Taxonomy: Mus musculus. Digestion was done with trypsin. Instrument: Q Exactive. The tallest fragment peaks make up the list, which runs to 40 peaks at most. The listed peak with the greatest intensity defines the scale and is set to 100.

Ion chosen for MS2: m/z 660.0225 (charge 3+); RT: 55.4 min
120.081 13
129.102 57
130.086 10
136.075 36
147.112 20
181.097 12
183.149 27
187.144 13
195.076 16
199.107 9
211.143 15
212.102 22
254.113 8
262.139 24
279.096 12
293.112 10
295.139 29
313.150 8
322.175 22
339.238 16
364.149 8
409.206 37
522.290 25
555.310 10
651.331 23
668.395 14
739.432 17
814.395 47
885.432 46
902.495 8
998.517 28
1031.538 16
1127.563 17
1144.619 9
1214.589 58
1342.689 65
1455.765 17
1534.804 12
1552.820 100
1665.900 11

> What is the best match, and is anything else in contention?
NPTIPLKSELAYEIFDK (confidence 0.99)

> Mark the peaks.
y1 +K 147.11, y2 +D 262.14, y3 +F 409.21, y4 +I 522.29, y5 +E 651.33, y6 +Y 814.40, y7 +A 885.43, y8 +L 998.52, y9 +E 1127.56, y10 +S 1214.59, y11 +K 1342.69, y12 +L 1455.77, y13 +P 1552.82, y14 +I 1665.90, b2 +NP 212.10, b3 +T 313.15, y1-H2O 129.10, y1-NH3 130.09, y13-H2O 1534.80, b2-NH3 195.08, b3-H2O 295.14, PT-H2O internal 181.10, IP-CO internal 183.15, PT internal 199.11, IP internal 211.14, YE internal 293.11, PLK internal 339.24, AYE internal 364.15, PLKSE internal 555.31, PLKSEL internal 668.40, immonium F 120.08, immonium Y 136.08

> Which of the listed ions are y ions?
y1, y2, y3, y4, y5, y6, y7, y8, y9, y10, y11, y12, y13 and y14.

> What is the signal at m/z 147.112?
Peak at m/z 147.112, assigned y1: the last residue (K), charge 1+.

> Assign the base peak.
m/z 1552.820 corresponds to y13, i.e. the last 13 residues (PLKSELAYEIFDK), charge 1+.

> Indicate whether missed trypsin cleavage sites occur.
The count is 1, after K7.